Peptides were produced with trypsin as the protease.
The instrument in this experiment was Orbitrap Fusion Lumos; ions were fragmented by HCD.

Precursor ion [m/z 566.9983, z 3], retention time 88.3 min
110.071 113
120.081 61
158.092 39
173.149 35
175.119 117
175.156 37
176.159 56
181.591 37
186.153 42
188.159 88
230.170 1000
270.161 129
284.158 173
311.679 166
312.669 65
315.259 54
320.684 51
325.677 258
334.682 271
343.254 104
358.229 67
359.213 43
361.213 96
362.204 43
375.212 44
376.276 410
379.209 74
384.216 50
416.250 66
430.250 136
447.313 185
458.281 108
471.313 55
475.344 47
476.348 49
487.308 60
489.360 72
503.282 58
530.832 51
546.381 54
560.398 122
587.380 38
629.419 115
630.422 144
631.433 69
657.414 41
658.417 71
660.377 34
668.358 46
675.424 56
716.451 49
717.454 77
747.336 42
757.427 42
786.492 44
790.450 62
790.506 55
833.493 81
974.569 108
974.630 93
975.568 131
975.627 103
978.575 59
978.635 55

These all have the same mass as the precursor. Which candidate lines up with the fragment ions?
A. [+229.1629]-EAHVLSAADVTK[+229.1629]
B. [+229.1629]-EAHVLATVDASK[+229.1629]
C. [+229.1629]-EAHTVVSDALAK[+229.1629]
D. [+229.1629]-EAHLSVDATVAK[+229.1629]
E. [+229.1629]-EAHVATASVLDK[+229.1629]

Final answer: C, [+229.1629]-EAHTVVSDALAK[+229.1629]. Totals of matched b and y ions: 5 for A, 4 for B, 11 for C, 8 for D and 4 for E.

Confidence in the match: 0.99
Fragment assignments: 110.07 is H immonium; 230.17 is intact tag; 284.16 is b3++; 325.68 is b4-H2O++; 334.68 is b4++; 359.21 is b1; 375.21 is b5-H2O++; 376.28 is y1; 384.22 is b5++; 430.25 is b2; 447.31 is y2; 560.40 is y3; 631.43 is y4; 668.36 is b4; 833.49 is y6